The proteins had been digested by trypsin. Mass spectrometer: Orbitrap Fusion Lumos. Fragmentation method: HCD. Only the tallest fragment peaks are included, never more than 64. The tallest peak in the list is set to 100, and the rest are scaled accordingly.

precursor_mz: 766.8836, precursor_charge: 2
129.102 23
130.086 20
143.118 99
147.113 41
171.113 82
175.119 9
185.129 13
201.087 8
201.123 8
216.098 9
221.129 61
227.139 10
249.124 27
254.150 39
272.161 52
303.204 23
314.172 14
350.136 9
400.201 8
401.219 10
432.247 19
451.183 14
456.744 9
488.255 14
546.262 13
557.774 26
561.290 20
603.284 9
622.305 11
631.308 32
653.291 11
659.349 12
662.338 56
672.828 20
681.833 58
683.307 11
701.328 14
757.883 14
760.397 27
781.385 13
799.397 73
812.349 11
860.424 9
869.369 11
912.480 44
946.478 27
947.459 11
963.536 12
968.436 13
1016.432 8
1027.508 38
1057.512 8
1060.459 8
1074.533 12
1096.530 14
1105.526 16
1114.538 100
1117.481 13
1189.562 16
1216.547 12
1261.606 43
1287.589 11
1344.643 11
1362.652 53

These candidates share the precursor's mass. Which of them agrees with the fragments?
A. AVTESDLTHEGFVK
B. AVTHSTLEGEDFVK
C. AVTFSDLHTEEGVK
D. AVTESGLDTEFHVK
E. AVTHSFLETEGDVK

AVTFSDLHTEEGVK, choice C. Counting the matched b and y ions gives 8 for A, 8 for B, 19 for C, 10 for D and 8 for E.

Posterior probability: 99%
Fragment ions:
129.10: y1-H2O
130.09: y1-NH3
143.12: a2
147.11: y1
171.11: b2
201.12: int(VT)
221.13: int(TF-CO)
249.12: int(TF)
254.15: b3-H2O
272.16: b3
303.20: y3
350.14: int(FSD)
400.20: y7++
401.22: b4-H2O
432.25: y4
451.18: int(TFSD)
456.74: y8++
488.26: b5-H2O
557.77: y10++
561.29: y5
603.28: b6-H2O
622.31: y11-H2O++
631.31: y11++
662.34: y6
672.83: y12-H2O++
681.83: y12++
757.88: p-H2O++
781.39: y7-H2O
799.40: y7
912.48: y8
1027.51: y9
1096.53: y10-H2O
1114.54: y10
1261.61: y11
1287.59: b12
1344.64: y12-H2O
1362.65: y12